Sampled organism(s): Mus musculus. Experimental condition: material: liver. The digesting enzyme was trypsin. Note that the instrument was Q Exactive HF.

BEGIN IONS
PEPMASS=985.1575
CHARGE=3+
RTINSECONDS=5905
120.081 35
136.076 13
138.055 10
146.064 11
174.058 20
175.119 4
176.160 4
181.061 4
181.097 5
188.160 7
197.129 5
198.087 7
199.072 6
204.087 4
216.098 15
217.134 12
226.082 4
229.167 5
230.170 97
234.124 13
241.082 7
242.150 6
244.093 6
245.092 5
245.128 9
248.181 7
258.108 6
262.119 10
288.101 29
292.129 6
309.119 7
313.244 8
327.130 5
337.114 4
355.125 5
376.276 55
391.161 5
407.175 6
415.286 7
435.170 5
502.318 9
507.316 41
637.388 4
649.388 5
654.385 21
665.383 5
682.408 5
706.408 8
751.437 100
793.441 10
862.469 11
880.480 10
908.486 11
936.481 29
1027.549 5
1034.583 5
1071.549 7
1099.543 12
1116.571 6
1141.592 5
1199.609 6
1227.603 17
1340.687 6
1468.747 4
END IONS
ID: (+42.01)-MNFSGK(+229.16)YQLQSQENFEPFMK(+229.16) - 99%
Elemental formula: C128[13C]8H203N29[15N]2O38S2
Error: -1.7 ppm
Cleavages seen: 15 of 19
From protein: Fatty acid-binding protein, liver (Fabp1, P12710)
Location: 1-20
Observed mass: 2952.451 Da
Identified fragments: 751.437 -> y(4)+, 230.170 -> intact tag, 376.276 -> y(1)+, 507.316 -> y(2)+, 120.081 -> imm. F, 288.101 -> b(2)+, 936.481 -> b(6)+, 654.385 -> y(3)+, 174.058 -> b(1)+, 1227.603 -> b(8)+, 216.098 -> internal QS, 234.124 -> internal NF-CO, 136.076 -> imm. Y, 217.134 -> internal PF-CO, 1099.543 -> b(7)+, 908.486 -> a(6)+, 862.469 -> y(5)-H2O+, 146.064 -> a(1)+, 880.480 -> y(5)+, 262.119 -> internal NF, 502.318 -> internal SGK(+229.16), 245.128 -> internal PF, 706.408 -> internal GK(+229.16)YQ, 198.087 -> internal QS-H2O, 415.286 -> internal GK(+229.16), 1071.549 -> a(7)+, 1199.609 -> a(8)+, 242.150 -> internal QL, 292.129 -> internal YQ, 244.093 -> internal EN, 1340.687 -> b(9)+, 258.108 -> internal QE, 407.175 -> a(3)+, 665.383 -> internal SGK(+229.16)Y, 1027.549 -> y(6)+, 649.388 -> internal K(+229.16)YQ, 1141.592 -> y(7)+, 435.170 -> b(3)+, 391.161 -> internal ENF, 1468.747 -> b(10)+, 226.082 -> internal EN-H2O